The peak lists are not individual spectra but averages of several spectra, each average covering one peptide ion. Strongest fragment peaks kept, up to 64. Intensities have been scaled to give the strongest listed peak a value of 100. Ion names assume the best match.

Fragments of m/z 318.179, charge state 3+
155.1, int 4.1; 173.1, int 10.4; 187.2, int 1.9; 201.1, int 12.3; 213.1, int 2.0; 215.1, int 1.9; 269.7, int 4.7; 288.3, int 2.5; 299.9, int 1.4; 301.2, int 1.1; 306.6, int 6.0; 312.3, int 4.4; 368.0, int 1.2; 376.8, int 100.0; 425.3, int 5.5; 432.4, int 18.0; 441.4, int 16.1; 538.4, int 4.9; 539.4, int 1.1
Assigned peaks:
425.3,y(3) +HIR
538.4,y(4) +I
269.7,y(4)^2
376.8,y(6)^2 +DV
441.4,y(7)^2 +E
201.1,b(2) +AE
432.4,y(7)-18^2
173.1,a(2)
312.3,parent-18^3
539.4,y(4) iso1
Peptide matches:
1. AEDVIHIR: 99%
Formula: C41H69N13O13
Calculated monoisotopic mass: 951.5138 Da
Backbone bonds with an ion: 4 of 7
From protein: Pyruvate kinase (pyk1, Q10208)
Location: 225-232
Taxon: Schizosaccharomyces pombe

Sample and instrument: The sample under study is from Schizosaccharomyces pombe. Fragmented by CID. Fragments were measured at unit resolution, so match them within 0.5 m/z.